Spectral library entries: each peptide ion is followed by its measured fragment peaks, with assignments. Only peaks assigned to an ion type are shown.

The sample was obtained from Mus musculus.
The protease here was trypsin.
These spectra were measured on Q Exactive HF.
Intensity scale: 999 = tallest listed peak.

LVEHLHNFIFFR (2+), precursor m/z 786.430
110.0711  598 imm(H),
120.0805  369 imm(F),
175.1183  356 y1,
185.1643  308 a2,
213.1597  196 b2,
223.1546  118 int. HL-CO,
249.0971  103 int. EH-H2O,
251.1489  234 int. HL,
267.1074  261 int. EH,
380.1910  138 int. EHL,
451.2665  200 a4,
469.2534  123 y3,
479.2603  332 b4,
564.3481  112 a5,
592.3439  187 b5,
615.8265  205 y9(2+),
671.3377  112 y10-H2O(2+),
680.3502  159 y10(2+),
729.4054  206 b6,
843.4476  467 b7,
980.5076  999 y7,
1093.5873  461 y8,
1230.6344  115 y9
Confidence: almost certain

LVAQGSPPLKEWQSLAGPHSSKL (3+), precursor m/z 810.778
101.0711  188 imm(Q),
110.0709  114 imm(H),
159.0911  113 imm(W),
185.1643  999 a2,
200.1023  242 int. AQ,
213.1591  740 b2,
260.1966  219 y2,
284.1975  155 b3,
436.2914  174 int. PPLK,
668.3755  119 y6,
725.3930  228 y7,
796.4309  239 y8,
889.4854  128 y16(2+),
928.9969  104 y17-H2O(2+),
938.0085  889 y17(2+),
981.5288  133 y18(2+),
996.5467  193 y10,
1001.0236  119 y19-H2O(2+),
1010.0321  314 y19(2+),
1065.5455  146 y20-NH3(2+),
1109.5858  297 y21(2+)
Confidence: almost certain

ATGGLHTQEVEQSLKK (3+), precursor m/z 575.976
101.0710  123 imm(Q),
102.0551  126 imm(E),
110.0713  366 imm(H),
129.1020  999 y1-H2O,
130.0860  185 y1-NH3,
145.0967  605 a2,
147.1124  362 y1,
159.0765  156 int. TG,
173.0916  330 b2,
201.1221  117 int. SL,
275.2069  183 y2,
365.1913  123 int. GGLH,
475.3250  122 y4,
654.8493  137 y11-H2O(2+),
663.8523  235 y11(2+),
732.4233  186 y6,
768.4130  193 y14-H2O(2+),
768.9092  200 y14-NH3(2+),
777.4169  561 y14(2+),
827.9439  160 y15(2+),
828.4392  246 y15(2+)+i,
1189.6311  186 y10
Confidence: almost certain

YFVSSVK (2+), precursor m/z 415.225
120.0807  298 imm(F),
129.1021  312 y1-H2O,
130.0860  202 y1-NH3,
136.0753  999 imm(Y),
147.1123  300 y1,
246.1806  123 y2,
283.1431  292 a2,
311.1378  48 b2,
333.2134  71 y3,
420.2438  154 y4,
519.3126  265 y5,
666.3798  163 y6
Confidence: almost certain

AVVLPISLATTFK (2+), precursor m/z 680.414
120.0810  145 imm(F),
129.1022  86 y1-H2O,
143.1173  400 a2,
171.1122  877 b2,
171.1485  262 int. VV-CO,
183.1484  253 int. LP-CO,
185.1643  117 int. VL-CO,
199.1433  136 int. VV,
201.1220  69 int. IS,
211.1433  101 int. LP,
213.1592  88 int. VL,
270.1801  999 b3,
489.2840  188 y9(2+),
496.2713  121 y4,
567.3047  122 y5,
767.4293  301 y7,
880.5140  85 y8,
977.5634  721 y9,
1090.6337  86 y10,
1189.7018  73 y11
Confidence: almost certain

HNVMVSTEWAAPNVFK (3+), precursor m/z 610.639
102.0553  222 imm(E),
110.0714  262 imm(H),
120.0807  447 imm(F),
129.1021  624 y1-H2O,
130.0862  161 y1-NH3,
147.1125  284 y1,
159.0913  999 imm(W),
252.1084  150 b2,
311.1705  227 int. PNV,
351.1748  197 b3,
482.2166  300 b4,
581.2870  248 b5,
604.3450  456 y5,
650.3031  145 b6-H2O,
675.3823  309 y6,
746.4179  319 y7,
898.4075  187 b8
Confidence: almost certain